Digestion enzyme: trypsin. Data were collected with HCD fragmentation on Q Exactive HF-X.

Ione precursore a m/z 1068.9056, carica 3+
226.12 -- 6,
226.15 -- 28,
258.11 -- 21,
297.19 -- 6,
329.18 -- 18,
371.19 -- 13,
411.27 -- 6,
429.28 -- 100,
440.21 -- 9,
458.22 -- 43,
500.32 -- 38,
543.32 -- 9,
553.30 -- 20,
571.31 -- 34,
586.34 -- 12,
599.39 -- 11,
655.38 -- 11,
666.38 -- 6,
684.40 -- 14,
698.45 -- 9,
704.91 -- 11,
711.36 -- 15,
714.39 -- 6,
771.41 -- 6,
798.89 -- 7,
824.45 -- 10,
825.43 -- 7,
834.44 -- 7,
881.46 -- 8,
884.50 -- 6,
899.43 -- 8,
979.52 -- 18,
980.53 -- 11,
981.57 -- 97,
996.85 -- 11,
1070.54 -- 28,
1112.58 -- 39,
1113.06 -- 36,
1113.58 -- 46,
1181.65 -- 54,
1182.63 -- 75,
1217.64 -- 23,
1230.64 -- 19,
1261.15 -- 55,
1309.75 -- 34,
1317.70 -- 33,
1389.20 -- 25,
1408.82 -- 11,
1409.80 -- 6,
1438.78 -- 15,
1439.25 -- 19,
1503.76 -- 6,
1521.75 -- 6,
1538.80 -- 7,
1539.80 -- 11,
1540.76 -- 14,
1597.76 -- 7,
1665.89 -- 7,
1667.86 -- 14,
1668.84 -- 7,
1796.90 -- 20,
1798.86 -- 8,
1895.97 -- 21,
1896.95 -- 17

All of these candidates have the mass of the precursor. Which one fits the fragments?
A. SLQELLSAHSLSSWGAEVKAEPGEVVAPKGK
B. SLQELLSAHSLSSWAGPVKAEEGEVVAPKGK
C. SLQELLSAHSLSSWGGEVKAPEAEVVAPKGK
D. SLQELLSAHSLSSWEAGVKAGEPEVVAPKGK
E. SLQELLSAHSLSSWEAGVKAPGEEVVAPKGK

A fits best. The b and y ions that match come to 30 for A, 20 for B, 18 for C, 25 for D and 25 for E.

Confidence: 0.99
Fragment assignments:
429.28 y4
500.32 y5 +A
599.39 y6 +V
698.45 y7 +V
884.50 y9 +GE
981.57 y10 +P
1181.65 y12 +AE
1309.75 y13 +K
655.38 y13²⁺
1408.82 y14 +V
704.91 y14²⁺
1665.89 y17 +GAE
1113.58 y22²⁺
1217.64 y24²⁺ +AH
1261.15 y25²⁺ +S
1317.70 y26²⁺ +L
1438.78 y28²⁺ +EL
329.18 b3 +SLQ
458.22 b4 +E
571.31 b5 +L
684.40 b6 +L
771.41 b7 +S
979.52 b9 +AH
1539.80 b14
798.89 b15²⁺ +G
1667.86 b16 +A
834.44 b16²⁺
1796.90 b17 +E
1895.97 b18 +V
1112.58 b21²⁺ +KAE
411.27 y4-H2O
440.21 b4-H2O
553.30 b5-H2O
666.38 b6-H2O
824.45 b8-H2O
825.43 b8-NH3
1521.75 b14-H2O
226.15 PK internal
258.11 QE internal
297.19 APK internal
371.19 LQE internal